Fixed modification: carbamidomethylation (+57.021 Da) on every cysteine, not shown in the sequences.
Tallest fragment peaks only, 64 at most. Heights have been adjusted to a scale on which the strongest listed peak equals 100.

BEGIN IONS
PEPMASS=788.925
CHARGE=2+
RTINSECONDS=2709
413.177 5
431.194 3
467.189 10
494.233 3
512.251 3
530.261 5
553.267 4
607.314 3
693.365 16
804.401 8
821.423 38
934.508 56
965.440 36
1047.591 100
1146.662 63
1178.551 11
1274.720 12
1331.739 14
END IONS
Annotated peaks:
y5 693.365
y6 +Q 821.423
y7 +L 934.508
y8 +L 1047.591
y9 +V 1146.662
y10 +Q 1274.720
y11 +G 1331.739
b5 431.194
b6 +V 530.261
y6-NH3 804.401
b5-H2O 413.177
b6-H2O 512.251
Proposed sequence: GSTGQVLLQLLEM[Dioxidation]R
Confidence in the match: 85%
Could also be: none
Modified residues: dioxidation on M13; Theoretical neutral mass: 1575.8290 Da; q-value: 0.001; Protein's organism: Arabidopsis thaliana; Measured neutral mass: 1575.835 Da; Order not fixed by the main ion series: G1-T3, L10-R14

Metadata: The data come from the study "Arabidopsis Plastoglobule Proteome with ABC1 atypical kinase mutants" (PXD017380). Sampled organism(s): Arabidopsis thaliana. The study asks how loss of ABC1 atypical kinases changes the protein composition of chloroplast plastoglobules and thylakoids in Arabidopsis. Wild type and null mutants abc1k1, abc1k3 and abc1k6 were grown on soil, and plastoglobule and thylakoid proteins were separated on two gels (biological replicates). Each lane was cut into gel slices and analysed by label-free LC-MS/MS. Sample conditions: strain: Col-0; time: 2.5 weeks growth; medium: soil, 16 hour photoperiod. The proteins had been digested by trypsin. Spectra were acquired on Q Exactive.